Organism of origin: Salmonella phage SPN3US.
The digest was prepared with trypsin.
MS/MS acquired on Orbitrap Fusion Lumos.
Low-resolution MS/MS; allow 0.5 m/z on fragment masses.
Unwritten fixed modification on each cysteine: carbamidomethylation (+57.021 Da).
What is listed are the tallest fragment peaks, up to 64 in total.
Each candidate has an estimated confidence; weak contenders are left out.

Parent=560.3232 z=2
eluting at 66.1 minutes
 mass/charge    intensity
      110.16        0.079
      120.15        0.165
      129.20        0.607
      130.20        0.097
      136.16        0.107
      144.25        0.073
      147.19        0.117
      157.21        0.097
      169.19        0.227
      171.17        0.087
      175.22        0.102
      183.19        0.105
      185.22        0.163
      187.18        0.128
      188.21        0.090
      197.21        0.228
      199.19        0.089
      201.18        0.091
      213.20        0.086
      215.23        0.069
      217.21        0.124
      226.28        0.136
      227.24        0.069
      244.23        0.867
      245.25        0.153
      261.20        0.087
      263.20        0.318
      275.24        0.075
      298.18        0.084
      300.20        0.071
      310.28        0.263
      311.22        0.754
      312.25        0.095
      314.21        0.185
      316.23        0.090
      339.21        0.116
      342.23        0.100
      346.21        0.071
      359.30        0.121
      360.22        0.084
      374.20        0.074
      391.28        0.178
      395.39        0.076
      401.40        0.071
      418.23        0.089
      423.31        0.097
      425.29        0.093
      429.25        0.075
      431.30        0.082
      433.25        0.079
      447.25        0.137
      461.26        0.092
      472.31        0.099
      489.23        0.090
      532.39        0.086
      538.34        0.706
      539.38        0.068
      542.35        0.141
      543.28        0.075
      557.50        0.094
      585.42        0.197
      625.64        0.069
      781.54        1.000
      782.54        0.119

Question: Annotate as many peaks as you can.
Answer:
mz,ion
147.19,y(1)+ +K
244.23,y(2)+ +P
359.30,y(3)+ +D
472.31,y(4)+ +I
585.42,y(5)+ +L
781.54,y(7)+ +PV
391.28,y(7)++
183.19,b(2)+ +[Gln->pyro-Glu]-QA
339.21,b(4)+ +GV
129.20,y(1)-H2O+
342.23,y(3)-NH3+
418.23,b(5)-H2O+
311.22,a(4)+
782.54,y(7)+ iso1

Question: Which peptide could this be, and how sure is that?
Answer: [Gln->pyro-Glu]-QAGVPVLIDPK (very strong)